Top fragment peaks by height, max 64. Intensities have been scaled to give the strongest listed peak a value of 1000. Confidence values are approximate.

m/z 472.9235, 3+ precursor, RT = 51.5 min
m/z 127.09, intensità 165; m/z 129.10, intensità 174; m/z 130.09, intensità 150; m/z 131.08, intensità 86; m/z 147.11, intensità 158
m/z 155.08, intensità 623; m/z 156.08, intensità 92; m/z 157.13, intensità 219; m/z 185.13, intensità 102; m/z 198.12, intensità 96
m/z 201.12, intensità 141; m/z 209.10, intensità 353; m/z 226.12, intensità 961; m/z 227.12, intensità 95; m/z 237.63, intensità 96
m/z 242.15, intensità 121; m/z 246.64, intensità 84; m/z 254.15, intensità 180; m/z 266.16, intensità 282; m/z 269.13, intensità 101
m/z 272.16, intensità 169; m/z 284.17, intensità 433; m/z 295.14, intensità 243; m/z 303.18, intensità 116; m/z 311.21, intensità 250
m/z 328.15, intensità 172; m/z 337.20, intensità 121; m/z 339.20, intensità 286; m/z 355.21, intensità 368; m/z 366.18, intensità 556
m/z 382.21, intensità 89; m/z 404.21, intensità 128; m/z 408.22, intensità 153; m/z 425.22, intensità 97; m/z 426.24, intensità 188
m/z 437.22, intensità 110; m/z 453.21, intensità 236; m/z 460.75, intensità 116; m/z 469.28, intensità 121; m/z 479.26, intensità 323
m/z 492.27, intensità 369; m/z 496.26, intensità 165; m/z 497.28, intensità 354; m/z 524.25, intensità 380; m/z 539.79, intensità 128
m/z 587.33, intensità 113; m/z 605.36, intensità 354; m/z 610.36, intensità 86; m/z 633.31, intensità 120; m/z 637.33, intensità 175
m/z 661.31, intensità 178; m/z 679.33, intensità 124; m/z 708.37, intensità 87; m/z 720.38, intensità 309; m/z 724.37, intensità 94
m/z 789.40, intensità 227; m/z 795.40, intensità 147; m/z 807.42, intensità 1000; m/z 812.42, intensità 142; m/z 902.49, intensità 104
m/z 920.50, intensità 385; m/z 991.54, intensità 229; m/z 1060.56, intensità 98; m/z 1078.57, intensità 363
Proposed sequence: PGALSALSDLHAHK (near certain)
Modifications: none
Elemental formula: C62H101N19O19
Calculated monoisotopic mass: 1415.7521 Da
Error: -2.4 ppm
Explained intensity: 82%
Backbone bonds with an ion: 12 of 13
Cleavage: one end was not made by the enzyme
Fragment ions: a2 127.09 | y1-18 129.10 | y1-17 130.09 | y1 147.11 | b2 155.08 | internal AL-28 157.13 | internal AL 185.13 | a3 198.12 | internal LS 201.12 | internal HA 209.10 | b3 226.12 | internal GAL 242.15 | y4^2 246.64 | internal ALS-18 254.15 | y2-18 266.16 | internal ALS 272.16 | y2 284.17 | y5^2 303.18 | a4 311.21 | y3-18 337.20 | b4 339.20 | y3 355.21 | internal DLH 366.18 | y7^2 404.21 | b5-18 408.22 | b5 426.24 | internal DLHA 437.22 | internal SDLH 453.21 | y8^2 460.75 | a6 469.28 | b6-18 479.26 | y4 492.27 | b6 497.28 | y10^2 539.79 | y11-18^2 587.33 | y5 605.36 | b7 610.36 | y6 720.38 | y7-18 789.40 | y7 807.42 | b9 812.42 | y8-18 902.49 | y8 920.50 | y9 991.54 | y10-18 1060.56 | y10 1078.57

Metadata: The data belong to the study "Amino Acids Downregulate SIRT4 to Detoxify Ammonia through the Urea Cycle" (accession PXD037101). The origin of the sample is Mus musculus. Proteolysis: trypsin. Fragmentation by HCD; spectra measured on Orbitrap Fusion Lumos.